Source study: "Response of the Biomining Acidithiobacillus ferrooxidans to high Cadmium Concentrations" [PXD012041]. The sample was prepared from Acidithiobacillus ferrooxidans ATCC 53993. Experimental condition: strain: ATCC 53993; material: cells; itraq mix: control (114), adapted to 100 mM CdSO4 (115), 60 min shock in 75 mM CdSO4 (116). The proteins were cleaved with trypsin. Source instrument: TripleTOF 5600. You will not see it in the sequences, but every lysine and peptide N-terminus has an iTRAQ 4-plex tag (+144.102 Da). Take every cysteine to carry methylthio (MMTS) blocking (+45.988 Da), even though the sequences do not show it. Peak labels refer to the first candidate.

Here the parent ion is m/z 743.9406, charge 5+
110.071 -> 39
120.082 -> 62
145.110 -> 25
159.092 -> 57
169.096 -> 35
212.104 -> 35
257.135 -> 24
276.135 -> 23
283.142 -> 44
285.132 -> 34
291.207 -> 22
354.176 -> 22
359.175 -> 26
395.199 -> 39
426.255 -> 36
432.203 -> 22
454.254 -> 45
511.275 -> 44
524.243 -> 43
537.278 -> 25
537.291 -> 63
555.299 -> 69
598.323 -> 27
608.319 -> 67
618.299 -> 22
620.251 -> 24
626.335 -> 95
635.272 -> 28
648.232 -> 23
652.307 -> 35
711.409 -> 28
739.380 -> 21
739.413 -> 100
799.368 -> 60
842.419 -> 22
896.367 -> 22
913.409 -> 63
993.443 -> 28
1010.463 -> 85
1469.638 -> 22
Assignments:
395.199 → y3 +YGR
524.243 → y4 +E
652.307 → y5 +Q
799.368 → y6 +F
913.409 → y7 +N
1010.463 → y8 +P
1469.638 → y12
454.254 → b3 +TAH
555.299 → b4 +T
626.335 → b5 +A
739.413 → b6 +L
511.275 → b9^2+ +PAN
635.272 → y5-NH3
993.443 → y8-NH3
537.291 → b4-H2O
608.319 → b5-H2O
426.255 → a3
169.096 → int. PA
212.104 → int. PN
276.135 → int. FQ
285.132 → int. FH
354.176 → int. PANA
432.203 → int. FHF
110.071 → immonium H
120.082 → immonium F
159.092 → immonium W
145.110 → tag ion
Rank 1: TAHTALPANAPAFCAGMFHFGESWPNFQEYGR
Assignment confidence: fairly high
Competing matches: none found
PTMs: only the fixed ones
Mass error: -1.4 ppm
Share of listed intensity explained: 79%
Bond coverage: 12 of 31
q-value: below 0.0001
Source protein: Phosphoketolase (DN052_07850, A0A2W1K3I8)
Protein positions: 2-33
Neutral mass: 3714.667 Da